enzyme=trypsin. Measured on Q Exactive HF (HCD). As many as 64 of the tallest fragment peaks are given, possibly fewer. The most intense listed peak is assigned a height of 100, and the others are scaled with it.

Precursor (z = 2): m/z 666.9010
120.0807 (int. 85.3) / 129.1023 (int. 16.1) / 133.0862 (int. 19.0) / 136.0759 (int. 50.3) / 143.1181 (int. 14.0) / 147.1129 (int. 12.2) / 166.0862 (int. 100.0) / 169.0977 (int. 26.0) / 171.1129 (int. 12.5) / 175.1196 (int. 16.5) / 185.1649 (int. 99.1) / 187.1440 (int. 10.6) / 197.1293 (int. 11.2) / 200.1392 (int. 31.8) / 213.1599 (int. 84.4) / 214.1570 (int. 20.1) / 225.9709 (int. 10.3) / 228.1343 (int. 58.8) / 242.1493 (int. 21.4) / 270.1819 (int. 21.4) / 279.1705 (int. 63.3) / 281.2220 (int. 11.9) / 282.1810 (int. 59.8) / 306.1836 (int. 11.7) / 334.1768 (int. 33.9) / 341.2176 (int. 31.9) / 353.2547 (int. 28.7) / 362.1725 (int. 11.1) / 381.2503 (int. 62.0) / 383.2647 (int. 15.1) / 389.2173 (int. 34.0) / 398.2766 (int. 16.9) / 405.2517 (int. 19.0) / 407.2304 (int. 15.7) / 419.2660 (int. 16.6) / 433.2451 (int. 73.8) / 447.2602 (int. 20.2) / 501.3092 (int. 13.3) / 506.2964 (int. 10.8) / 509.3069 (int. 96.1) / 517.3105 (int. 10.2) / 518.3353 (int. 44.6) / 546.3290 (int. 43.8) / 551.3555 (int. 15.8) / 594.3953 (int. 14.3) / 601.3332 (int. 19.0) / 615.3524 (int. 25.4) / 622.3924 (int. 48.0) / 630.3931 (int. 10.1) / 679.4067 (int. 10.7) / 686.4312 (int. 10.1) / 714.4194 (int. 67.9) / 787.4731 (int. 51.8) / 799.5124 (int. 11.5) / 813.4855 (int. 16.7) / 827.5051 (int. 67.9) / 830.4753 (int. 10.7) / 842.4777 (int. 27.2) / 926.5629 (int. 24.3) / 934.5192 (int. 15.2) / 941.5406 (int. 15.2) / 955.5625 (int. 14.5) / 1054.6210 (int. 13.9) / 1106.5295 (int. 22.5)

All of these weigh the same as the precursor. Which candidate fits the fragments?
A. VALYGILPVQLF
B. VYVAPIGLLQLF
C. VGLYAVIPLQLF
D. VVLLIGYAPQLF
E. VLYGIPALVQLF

Selected: E, VLYGIPALVQLF.

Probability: 99%
Assignments:
120.08 → Imm-F
136.08 → Imm-Y
143.12 → int GI-28
166.09 → y(1)
169.10 → int PA
171.11 → int GI
185.16 → a(2)
200.14 → int VQ-28
213.16 → b(2)
214.16 → int QL-28
228.13 → int VQ
242.15 → int QL
279.17 → y(2)
282.18 → int IPA
334.18 → int LYG
341.22 → int LVQ
381.25 → int PALV
389.22 → y(3)-18
405.25 → a(4)
407.23 → y(3)
433.25 → b(4)
447.26 → int LYGI
506.30 → y(4)
509.31 → int PALVQ
518.34 → a(5)
546.33 → b(5)
622.39 → int PALVQL
714.42 → b(7)
787.47 → y(7)
799.51 → a(8)
827.51 → b(8)
926.56 → b(9)
1054.62 → b(10)